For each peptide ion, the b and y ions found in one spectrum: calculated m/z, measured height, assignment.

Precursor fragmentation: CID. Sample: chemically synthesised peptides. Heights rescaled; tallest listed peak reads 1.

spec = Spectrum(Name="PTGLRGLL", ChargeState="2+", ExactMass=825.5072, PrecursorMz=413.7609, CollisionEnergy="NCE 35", masses=[729.46,695.42,628.41,582.34,571.39,525.31,458.31,369.21,365.23,348.21,291.67,263.16,256.13,199.11,132.10], heights=[0.49,0.15,1.00,0.02,0.04,0.04,0.05,0.02,0.03,0.35,0.01,0.02,0.02,0.22,0.04], assignment=["y7","b7","y6","b6","y5","b5","y4","b4","y7++","b7++","b6++","b5++","b3","b2","y1"])

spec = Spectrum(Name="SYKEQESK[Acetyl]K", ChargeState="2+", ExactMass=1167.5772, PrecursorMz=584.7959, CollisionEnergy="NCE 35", masses=[1022.48,918.49,852.37,790.39,765.34,661.35,636.30,541.28,533.29,511.74,508.24,459.75,404.25,395.70,379.20,318.65,317.22,251.10], heights=[0.18,0.25,0.04,0.72,0.17,0.26,0.06,0.11,0.21,0.04,0.19,1.00,0.28,0.01,0.04,0.02,0.08,0.04], assignment=["b8","y7","b7","y6","b6","y5","b5","y8++","y4","b8++","b4","y7++","y3","y6++","b3","b5++","y2","b2"])

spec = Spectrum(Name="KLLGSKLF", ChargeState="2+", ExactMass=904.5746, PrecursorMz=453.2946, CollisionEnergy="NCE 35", masses=[777.49,740.50,664.40,627.42,551.32,499.32,494.30,412.29,407.27,389.25,370.76,355.27,332.71,279.17,276.16,242.19,166.09], heights=[0.76,0.29,1.00,0.39,0.36,0.22,0.06,0.04,0.09,0.04,0.50,0.16,0.01,0.21,0.02,0.16,0.24], assignment=["y7","b7","y6","b6","y5","b5","y4","b4","y3","y7++","b7++","b3","y6++","y2","y5++","b2","y1"])

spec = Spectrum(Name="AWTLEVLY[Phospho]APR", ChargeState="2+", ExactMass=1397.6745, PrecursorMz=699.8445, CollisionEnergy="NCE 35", masses=[1141.57,1127.52,1056.48,1040.52,927.43,813.45,798.39,664.33,601.30,586.24,571.29,472.26,359.17,343.21,272.17,258.12], heights=[0.16,0.25,0.31,0.14,0.29,0.47,0.46,0.06,0.19,1.00,0.07,0.04,0.09,0.28,0.19,0.05], assignment=["y9","b9","b8","y8","y7","b7","y6","y10++","b5","y4","y9++","b4","b3","y3","y2","b2"])

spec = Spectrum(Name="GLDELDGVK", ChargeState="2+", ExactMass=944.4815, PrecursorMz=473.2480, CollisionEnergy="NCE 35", masses=[888.47,799.38,775.38,700.31,660.36,643.29,531.31,528.27,444.74,418.23,415.18,388.20,303.20,286.14,246.18,171.11,147.11], heights=[0.06,0.17,1.00,0.02,0.19,0.09,0.15,0.07,0.14,0.15,0.13,0.11,0.09,0.11,0.03,0.22,0.05], assignment=["y8","b8","y7","b7","y6","b6","y5","b5","y8++","y4","b4","y7++","y3","b3","y2","b2","y1"])

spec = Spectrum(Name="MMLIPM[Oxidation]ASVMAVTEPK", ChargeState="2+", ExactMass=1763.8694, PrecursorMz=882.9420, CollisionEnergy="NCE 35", masses=[1521.72,1389.71,1291.63,1276.63,1032.54,990.48,961.50,874.47,804.38,775.40,751.90,695.36,644.36,638.82,573.32,489.26,474.26,376.17,373.21,263.09], heights=[0.02,0.03,0.02,1.00,0.02,0.01,0.02,0.03,0.01,0.02,0.01,0.05,0.01,0.34,0.01,0.11,0.01,0.18,0.01,0.03], assignment=["b14","y13","b12","y12","y10","b9","y9","y8","b7","y7","y14++","y13++","y6","y12++","y5","b4","y4","b3","y3","b2"])